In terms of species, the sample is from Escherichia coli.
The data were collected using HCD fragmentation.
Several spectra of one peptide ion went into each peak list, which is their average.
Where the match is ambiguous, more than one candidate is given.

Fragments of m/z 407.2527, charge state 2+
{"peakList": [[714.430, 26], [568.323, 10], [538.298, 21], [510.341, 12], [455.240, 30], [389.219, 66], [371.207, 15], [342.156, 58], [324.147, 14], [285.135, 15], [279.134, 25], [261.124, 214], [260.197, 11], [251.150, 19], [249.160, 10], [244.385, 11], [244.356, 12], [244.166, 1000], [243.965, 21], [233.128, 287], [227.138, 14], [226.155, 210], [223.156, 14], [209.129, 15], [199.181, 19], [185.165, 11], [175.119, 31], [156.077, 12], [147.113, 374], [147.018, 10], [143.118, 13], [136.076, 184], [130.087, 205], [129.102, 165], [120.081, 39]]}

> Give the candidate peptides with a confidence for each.
VGFHILK
Match confidence: 99%

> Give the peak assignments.
120.081,immonium F
129.102,a2
130.087,y1-NH3
147.113,y1
260.197,y2
342.156,internal-GFH
455.240,internal-GFHI
510.341,y4
714.430,y6

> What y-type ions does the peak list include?
y1, y2, y4 and y6.

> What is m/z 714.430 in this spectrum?
m/z 714.430 is identified as y6, representing the last 6 residues (GFHILK), charge 1+.

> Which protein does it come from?
Chaperone SurA (surA, P0ABZ6), residues 263 to 269.